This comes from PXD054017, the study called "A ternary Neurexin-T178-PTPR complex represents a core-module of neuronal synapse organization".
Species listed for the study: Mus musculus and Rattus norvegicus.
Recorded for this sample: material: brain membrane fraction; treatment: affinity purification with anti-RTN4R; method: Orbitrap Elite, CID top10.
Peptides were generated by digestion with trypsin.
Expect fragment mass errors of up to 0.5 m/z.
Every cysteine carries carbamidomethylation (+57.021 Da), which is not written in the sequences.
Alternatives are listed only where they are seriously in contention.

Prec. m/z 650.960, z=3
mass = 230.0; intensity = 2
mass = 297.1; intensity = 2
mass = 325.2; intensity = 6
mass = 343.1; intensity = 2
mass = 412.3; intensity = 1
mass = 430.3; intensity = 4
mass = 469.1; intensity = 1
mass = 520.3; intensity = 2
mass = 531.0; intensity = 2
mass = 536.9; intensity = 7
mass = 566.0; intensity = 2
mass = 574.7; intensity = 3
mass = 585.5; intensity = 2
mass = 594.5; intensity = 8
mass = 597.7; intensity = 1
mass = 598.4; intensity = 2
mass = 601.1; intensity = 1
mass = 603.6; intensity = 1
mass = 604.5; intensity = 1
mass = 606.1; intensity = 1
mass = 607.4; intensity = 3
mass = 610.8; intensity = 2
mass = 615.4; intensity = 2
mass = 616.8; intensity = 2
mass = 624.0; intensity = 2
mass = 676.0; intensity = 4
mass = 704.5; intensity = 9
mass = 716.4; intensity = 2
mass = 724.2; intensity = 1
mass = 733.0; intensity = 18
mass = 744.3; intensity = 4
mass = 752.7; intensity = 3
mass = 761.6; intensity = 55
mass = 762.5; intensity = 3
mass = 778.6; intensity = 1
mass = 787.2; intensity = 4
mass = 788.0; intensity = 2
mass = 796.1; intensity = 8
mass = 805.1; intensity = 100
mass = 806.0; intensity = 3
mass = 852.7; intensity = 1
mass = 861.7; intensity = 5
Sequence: [Formyl]-GGSISGGGYGSGGGKHSSGGGSR, 80%; or GGS[Formyl]ISGGGYGSGGGKHSSGGGSR, 5%
Protein match: Keratin, type II cytoskeletal 2 epidermal (KRT2, P35908)
Interpreted peaks, assuming the first:
230.0 → b(3)+
325.2 → b(4)-H2O+
343.1 → b(4)+
430.3 → b(5)+
520.3 → y(6)+
566.0 → y(13)++
594.5 → y(14)++
607.4 → y(7)+
676.0 → y(15)++
704.5 → y(16)++
733.0 → y(17)++
744.3 → y(8)+
761.6 → y(18)++
805.1 → y(19)++
861.7 → y(20)++